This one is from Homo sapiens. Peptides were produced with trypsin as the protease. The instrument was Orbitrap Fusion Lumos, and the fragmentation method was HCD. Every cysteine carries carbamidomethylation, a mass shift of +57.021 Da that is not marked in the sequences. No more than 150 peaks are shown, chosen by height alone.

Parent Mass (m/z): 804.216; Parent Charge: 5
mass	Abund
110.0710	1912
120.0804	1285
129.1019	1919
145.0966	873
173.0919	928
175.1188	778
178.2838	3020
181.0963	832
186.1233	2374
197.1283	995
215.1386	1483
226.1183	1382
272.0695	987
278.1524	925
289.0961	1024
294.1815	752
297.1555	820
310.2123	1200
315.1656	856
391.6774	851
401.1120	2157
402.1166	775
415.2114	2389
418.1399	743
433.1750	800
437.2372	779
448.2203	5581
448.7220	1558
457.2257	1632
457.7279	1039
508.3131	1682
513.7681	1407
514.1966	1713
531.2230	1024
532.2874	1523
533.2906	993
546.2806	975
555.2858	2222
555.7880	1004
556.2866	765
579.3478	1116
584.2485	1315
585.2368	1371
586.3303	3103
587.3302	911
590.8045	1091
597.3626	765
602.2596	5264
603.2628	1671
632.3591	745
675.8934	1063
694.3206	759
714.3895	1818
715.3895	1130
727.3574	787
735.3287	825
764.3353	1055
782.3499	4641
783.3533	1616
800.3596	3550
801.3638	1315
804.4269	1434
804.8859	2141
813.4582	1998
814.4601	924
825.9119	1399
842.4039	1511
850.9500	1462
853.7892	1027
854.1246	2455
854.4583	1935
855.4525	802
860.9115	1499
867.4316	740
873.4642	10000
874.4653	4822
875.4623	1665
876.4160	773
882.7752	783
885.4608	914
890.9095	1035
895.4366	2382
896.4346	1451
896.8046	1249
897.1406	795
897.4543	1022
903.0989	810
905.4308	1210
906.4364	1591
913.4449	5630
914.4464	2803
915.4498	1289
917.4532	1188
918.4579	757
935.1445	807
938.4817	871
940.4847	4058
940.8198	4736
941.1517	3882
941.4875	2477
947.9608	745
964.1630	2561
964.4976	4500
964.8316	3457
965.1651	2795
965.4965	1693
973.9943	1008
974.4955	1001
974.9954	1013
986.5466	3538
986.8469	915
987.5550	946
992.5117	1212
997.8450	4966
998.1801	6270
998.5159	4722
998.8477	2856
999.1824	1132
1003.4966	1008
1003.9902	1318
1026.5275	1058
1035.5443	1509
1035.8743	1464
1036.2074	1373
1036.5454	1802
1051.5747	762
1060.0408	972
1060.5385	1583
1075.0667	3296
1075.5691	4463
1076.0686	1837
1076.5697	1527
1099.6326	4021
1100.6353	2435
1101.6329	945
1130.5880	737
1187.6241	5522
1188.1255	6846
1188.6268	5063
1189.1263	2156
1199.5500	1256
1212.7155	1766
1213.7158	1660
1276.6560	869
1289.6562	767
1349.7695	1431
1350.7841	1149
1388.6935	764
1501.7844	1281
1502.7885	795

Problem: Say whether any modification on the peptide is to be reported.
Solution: No.

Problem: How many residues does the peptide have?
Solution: It contains 35 residues.

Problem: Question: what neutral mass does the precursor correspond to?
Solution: Computed: 4016.044 Da. Method: (m/z − 1.00728) × 5.

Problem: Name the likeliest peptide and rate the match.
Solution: QCELAPTLLTAMEGKPQPQQDSLMHLLIPTLFHMK
ID confidence: 0.99

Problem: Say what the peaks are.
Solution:
  110.07 imm(H)
  120.08 imm(F)
  129.10 y(1)-H2O
  145.10 int(TA-CO)
  173.09 int(TA)
  186.12 int(GK)
  197.13 int(TL-H2O)
  215.14 int(TL)
  226.12 int(PQ)
  272.07 b(2)-NH3
  278.15 y(2)
  289.10 b(2)
  297.16 int(EGK-H2O)
  315.17 int(EGK)
  401.11 b(3)-NH3
  402.12 b(3)-NH3 iso1
  415.21 y(3)
  418.14 b(3)
  433.18 int(TAME)
  437.24 y(7) 2+
  514.20 b(4)-NH3
  531.22 b(4)
  584.25 b(5)-H2O
  585.24 b(5)-NH3
  597.36 int(PTLLTA)
  602.26 b(5)
  603.26 b(5) iso1
  727.36 int(PTLFHM)
  782.35 b(7)-H2O
  783.35 b(7)-H2O iso1
  800.36 b(7)
  801.36 b(7) iso1
  853.79 y(22) 3+
  854.12 y(22) 3+ iso1
  854.46 y(22) 3+ iso2
  873.46 y(7)
  874.47 y(7) iso1
  875.46 y(7) iso2
  895.44 b(8)-H2O
  896.43 b(8)-H2O iso1
  896.80 y(23) 3+
  897.14 y(23) 3+ iso1
  913.44 b(8)
  914.45 b(8) iso1
  915.45 b(8) iso2
  940.48 y(24) 3+
  940.82 y(24) 3+ iso1
  941.15 y(24) 3+ iso2
  941.49 y(24) 3+ iso3
  964.16 y(25) 3+
  964.50 y(25) 3+ iso1
  964.83 y(25) 3+ iso2
  965.17 y(25) 3+ iso3
  986.55 y(8)
  987.56 y(8) iso1
  997.85 y(26) 3+
  998.18 y(26) 3+ iso1
  998.52 y(26) 3+ iso2
  998.85 y(26) 3+ iso3
  1026.53 b(9)
  1035.54 y(27) 3+
  1035.87 y(27) 3+ iso1
  1036.21 y(27) 3+ iso2
  1036.55 y(27) 3+ iso3
  1075.07 y(18) 2+
  1075.57 y(18) 2+ iso1
  1076.07 y(18) 2+ iso2
  1076.57 y(18) 2+ iso3
  1099.63 y(9)
  1100.64 y(9) iso1
  1101.63 y(9) iso2
  1130.59 y(19)-NH3 2+
  1187.62 y(20) 2+
  1188.13 y(20) 2+ iso1
  1188.63 y(20) 2+ iso2
  1189.13 y(20) 2+ iso3
  1212.72 y(10)
  1213.72 y(10) iso1
  1349.77 y(11)
  1350.78 y(11) iso1

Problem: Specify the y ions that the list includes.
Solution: y2, y3, y7, y8, y9, y10, y11, y18, y20, y22, y23, y24, y25, y26 and y27.

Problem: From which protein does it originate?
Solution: Proteasome adapter and scaffold protein ECM29 (ECPAS, Q5VYK3), residues 115 to 149.

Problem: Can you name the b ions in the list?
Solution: b2, b3, b4, b5, b7, b8 and b9.

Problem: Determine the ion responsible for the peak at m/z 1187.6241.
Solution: The peak at m/z 1187.6241 is y(20) 2+: the last 20 residues (PQPQQDSLMHLLIPTLFHMK), charge 2+.